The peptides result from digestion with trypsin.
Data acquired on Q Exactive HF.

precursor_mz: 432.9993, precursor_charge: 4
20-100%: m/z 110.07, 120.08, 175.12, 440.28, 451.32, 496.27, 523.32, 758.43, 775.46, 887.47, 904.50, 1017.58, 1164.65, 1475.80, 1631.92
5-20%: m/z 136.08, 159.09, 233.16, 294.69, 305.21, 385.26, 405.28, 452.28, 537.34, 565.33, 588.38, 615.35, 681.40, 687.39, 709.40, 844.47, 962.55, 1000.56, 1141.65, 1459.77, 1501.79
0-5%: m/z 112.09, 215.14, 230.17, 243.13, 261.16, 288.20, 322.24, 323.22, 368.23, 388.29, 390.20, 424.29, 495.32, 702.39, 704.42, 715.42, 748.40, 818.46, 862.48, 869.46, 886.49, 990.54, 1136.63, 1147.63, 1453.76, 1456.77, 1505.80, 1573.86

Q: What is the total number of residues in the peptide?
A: 11 residues long.

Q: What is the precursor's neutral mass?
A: 1727.968 Da; that is (m/z − 1.00728) times 4.

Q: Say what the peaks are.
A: 175.12 (y1); 288.20 (y2); 385.26 (y3); 704.42 (y5); 775.46 (y6); 904.50 (y7); 1017.58 (y8); 1164.65 (y9); 565.33 (b2); 368.23 (y3-NH3); 687.39 (y5-NH3); 758.43 (y6-NH3); 886.49 (y7-H2O); 887.47 (y7-NH3); 1000.56 (y8-NH3); 1147.63 (y9-NH3); 537.34 (a2); 215.14 (LE-CO internal); 233.16 (FL-CO internal); 243.13 (LE internal); 261.16 (FL internal); 390.20 (FLE internal); 112.09 (imm. R-NH3); 120.08 (imm. F); 136.08 (imm. Y); 305.21 (whole tag)

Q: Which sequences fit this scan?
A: [TMTpro]-PYFLEAYRPIR 99%